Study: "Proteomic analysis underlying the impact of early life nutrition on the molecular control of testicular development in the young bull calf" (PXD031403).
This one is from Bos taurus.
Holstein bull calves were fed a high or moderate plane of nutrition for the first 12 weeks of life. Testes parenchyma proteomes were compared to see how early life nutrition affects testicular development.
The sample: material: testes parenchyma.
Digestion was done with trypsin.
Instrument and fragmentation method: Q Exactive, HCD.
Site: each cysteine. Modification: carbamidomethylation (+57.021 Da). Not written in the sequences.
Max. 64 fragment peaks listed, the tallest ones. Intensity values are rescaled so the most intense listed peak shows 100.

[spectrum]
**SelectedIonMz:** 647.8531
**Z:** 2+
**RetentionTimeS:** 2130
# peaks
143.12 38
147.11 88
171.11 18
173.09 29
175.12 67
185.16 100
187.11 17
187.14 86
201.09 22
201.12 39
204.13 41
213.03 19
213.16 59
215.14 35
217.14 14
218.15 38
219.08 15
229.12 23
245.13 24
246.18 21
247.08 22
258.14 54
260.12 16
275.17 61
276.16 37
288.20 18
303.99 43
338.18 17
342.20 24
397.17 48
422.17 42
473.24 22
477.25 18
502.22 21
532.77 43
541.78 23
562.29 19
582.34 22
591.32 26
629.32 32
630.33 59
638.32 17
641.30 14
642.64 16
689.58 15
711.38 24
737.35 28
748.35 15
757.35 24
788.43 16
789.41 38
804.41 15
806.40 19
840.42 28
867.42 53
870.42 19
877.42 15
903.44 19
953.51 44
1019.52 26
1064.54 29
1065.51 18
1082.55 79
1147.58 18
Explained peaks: 147.11 = y1 +K, 275.17 = y2 +Q, 582.34 = y5 +HVA, 711.38 = y6 +E, 840.42 = y7 +E, 953.51 = y8 +L, 477.25 = y8(2+), 1082.55 = y9 +E, 541.78 = y9(2+), 591.32 = y10(2+) +V, 213.16 = b2 +IV, 342.20 = b3 +E, 258.14 = y2-17, 1064.54 = y9-18, 1065.51 = y9-17, 532.77 = y9-18(2+), 185.16 = a2
Interpretation: IVELEEHVAQK, high
PTMs: none
Chemical formula: C57H95N15O19
Calculated monoisotopic mass: 1293.6929 Da
Error: -0.9 ppm
Share of listed intensity explained: 36%
Backbone bonds with an ion: 8 of 10
Organism: Bos taurus